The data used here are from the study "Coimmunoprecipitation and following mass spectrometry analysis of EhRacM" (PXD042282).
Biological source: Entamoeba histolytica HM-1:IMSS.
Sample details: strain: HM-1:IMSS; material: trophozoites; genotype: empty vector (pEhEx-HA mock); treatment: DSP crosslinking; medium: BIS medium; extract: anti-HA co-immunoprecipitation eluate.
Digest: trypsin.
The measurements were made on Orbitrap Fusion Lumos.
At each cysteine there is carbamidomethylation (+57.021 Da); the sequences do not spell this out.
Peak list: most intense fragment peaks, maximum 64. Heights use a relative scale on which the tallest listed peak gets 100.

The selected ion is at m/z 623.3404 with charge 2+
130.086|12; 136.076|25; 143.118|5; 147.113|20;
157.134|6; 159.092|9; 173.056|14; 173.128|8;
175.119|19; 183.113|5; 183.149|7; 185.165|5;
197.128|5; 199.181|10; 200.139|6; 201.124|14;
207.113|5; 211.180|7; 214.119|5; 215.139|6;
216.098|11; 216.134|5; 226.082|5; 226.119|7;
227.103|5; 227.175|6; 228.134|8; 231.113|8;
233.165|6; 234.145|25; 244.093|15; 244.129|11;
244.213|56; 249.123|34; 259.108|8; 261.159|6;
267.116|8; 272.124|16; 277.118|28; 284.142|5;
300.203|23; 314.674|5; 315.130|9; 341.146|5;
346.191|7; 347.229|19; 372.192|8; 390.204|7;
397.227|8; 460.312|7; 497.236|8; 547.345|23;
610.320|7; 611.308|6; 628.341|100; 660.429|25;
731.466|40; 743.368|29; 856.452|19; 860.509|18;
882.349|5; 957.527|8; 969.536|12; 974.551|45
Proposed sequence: DGVNEALSIISK
ID confidence: confident
Competing matches: none in contention
PTMs: none; Elemental formula: C53H92N14O20; Theoretical neutral mass: 1244.6612 Da; Matched intensity: 33%; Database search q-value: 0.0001; Protein match: SH3 domain-containing protein (EHI_180030, C4M654); Species: Entamoeba histolytica; Stretches of unproven order: D1-G2
Ions assigned: y(9) = 974.551, y(7) = 731.466, y(6) = 660.429, y(2) = 234.145, y(5) = 547.345, y(1) = 147.113, y(3) = 347.229, y(8) = 860.509, b(3) = 272.124, b(2) = 173.056, y(1)-NH3 = 130.086, a(3) = 244.129, NEA internal = 315.130, y(9)-NH3 = 957.527, y(4) = 460.312, y(2)-H2O = 216.134